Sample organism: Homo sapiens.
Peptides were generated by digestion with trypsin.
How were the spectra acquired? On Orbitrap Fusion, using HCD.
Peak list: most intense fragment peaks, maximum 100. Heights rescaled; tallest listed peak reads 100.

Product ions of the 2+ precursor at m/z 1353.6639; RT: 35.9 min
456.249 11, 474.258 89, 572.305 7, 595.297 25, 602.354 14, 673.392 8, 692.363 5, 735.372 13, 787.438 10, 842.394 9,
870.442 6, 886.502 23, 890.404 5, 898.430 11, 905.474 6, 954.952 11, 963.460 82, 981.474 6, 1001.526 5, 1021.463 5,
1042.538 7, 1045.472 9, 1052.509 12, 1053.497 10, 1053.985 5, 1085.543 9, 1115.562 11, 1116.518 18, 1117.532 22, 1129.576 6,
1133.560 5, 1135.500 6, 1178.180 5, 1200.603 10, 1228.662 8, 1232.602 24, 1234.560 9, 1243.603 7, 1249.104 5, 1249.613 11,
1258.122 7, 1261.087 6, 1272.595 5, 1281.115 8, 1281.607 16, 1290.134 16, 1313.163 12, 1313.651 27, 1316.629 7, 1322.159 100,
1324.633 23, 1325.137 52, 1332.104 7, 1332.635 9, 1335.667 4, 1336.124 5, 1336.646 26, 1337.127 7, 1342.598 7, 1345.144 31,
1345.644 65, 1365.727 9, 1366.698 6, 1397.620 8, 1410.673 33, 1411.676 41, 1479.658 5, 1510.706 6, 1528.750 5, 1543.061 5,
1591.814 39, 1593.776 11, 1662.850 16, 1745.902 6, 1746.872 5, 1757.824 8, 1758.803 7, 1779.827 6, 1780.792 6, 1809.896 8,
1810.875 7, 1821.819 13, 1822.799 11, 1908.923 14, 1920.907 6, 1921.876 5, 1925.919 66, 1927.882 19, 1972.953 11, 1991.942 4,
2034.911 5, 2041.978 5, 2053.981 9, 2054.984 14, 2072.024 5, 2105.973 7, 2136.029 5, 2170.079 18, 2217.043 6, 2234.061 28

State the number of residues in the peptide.
The peptide is 24 residues long.

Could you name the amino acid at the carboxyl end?
Lysine (K).

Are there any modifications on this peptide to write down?
Modified: yes (oxidation on M9).

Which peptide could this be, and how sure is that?
KNGGTLYYM(+15.99)APEHLNDVNAKPTEK
ID confidence: 98%

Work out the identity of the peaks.
474.258 y4+; 1345.644 precursor-NH3++ 13C; 1591.814 y14+; 1345.144 precursor-NH3++; 1232.602 y22++; 886.502 y8+; 1662.850 y15+; 1281.607 y23-NH3++ 13C; 602.354 y5+; 1972.953 y17+; 456.249 y4-H2O+; 1115.562 y10+; 1200.603 y22-CH4SO++; 787.438 y7+; 1365.727 y12+; 1281.115 y23-NH3++; 1809.896 y16+; 1228.662 y11+; 673.392 y6+; 1745.902 y16-CH4SO+; 1001.526 y9+; 2136.029 y18+; 2072.024 y18-CH4SO+